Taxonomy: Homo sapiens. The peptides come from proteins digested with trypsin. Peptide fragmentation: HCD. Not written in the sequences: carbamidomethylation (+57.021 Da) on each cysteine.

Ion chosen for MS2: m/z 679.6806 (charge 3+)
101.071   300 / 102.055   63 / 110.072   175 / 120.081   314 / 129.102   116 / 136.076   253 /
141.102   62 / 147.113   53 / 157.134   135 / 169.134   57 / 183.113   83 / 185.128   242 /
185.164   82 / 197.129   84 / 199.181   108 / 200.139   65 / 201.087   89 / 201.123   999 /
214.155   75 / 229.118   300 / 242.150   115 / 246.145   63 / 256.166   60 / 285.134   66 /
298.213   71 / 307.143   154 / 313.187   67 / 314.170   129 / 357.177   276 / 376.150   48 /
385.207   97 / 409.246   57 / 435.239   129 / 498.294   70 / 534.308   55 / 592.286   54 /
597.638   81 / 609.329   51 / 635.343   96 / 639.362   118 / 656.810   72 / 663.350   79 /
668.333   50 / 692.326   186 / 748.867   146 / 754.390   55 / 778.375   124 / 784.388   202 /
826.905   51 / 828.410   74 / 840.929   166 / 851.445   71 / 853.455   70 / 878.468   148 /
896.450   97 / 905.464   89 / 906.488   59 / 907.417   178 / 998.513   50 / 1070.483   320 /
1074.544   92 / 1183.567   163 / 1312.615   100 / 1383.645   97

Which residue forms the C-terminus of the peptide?
Lysine, symbol K.

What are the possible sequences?
DLQLALAELYEDEVKCK
Estimated confidence: 99%

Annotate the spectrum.
101.07: Q immonium, 102.06: E immonium, 129.10: y1-H2O, 136.08: Y immonium, 147.11: y1, 157.13: int LA-CO, 185.13: int LA, 201.09: int AE, 201.12: a2, 214.16: int LQ-CO, 229.12: b2, 242.15: int LQ, 256.17: int ALA, 298.21: int LAL, 307.14: y2, 313.19: int QLA, 314.17: int LAE, 357.18: b3, 385.21: int ALAE, 435.24: y3, 534.31: y4, 592.29: y9(2+), 656.81: y10(2+), 663.35: y5, 692.33: y11(2+), 748.87: y12(2+), 778.38: y6, 784.39: y13(2+), 840.93: y14(2+), 896.45: y15-NH3(2+), 907.42: y7, 1070.48: y8, 1183.57: y9, 1312.62: y10, 1383.65: y11

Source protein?
UBX domain-containing protein 2B (UBXN2B, Q14CS0), residues 26 to 42.